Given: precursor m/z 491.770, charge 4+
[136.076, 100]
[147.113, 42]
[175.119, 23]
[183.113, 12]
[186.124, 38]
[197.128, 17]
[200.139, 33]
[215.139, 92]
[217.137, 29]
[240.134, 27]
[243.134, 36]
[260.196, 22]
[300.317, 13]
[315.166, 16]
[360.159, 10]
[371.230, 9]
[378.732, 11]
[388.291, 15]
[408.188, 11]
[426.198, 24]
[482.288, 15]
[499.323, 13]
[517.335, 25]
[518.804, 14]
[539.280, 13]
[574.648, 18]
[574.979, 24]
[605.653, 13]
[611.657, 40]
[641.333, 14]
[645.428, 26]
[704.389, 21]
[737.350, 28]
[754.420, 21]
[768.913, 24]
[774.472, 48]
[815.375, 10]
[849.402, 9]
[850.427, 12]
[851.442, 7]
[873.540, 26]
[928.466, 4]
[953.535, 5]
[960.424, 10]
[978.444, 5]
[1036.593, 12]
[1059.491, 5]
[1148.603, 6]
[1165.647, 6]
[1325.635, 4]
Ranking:
1. LEGKELEEYVEKEKLK	99%
Mods: none | Calculated monoisotopic mass: 1963.0514 Da | Share of listed intensity explained: 61% | Bond coverage: 12 of 15 | Protein's organism: Mus musculus | Order taken from the database: L1-E2, G3-K4, L6-E7
Fragment assignments: 136.076 (imm. Y), 215.139 (a_2), 774.472 (y_6), 147.113 (y_1), 186.124 (internal GK), 243.134 (b_2), 873.540 (y_7), 645.428 (y_5), 517.335 (y_4), 574.979 (y_14^3 iso1), 768.913 (y_12^2), 260.196 (y_2), 704.389 (y_11^2), 574.648 (y_14^3), 315.166 (internal EGK), 388.291 (y_3), 518.804 (y_8^2), 539.280 (b_5-18), 499.323 (y_4-18), 378.732 (y_6-18^2), 371.230 (internal KEL), 1165.647 (y_9), 928.466 (b_8)

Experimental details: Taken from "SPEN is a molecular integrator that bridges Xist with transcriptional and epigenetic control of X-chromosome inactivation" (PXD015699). Sampled organism(s): Mus musculus. The proteins underwent trypsin digestion. Fragmentation by HCD; spectra measured on Q Exactive HF-X.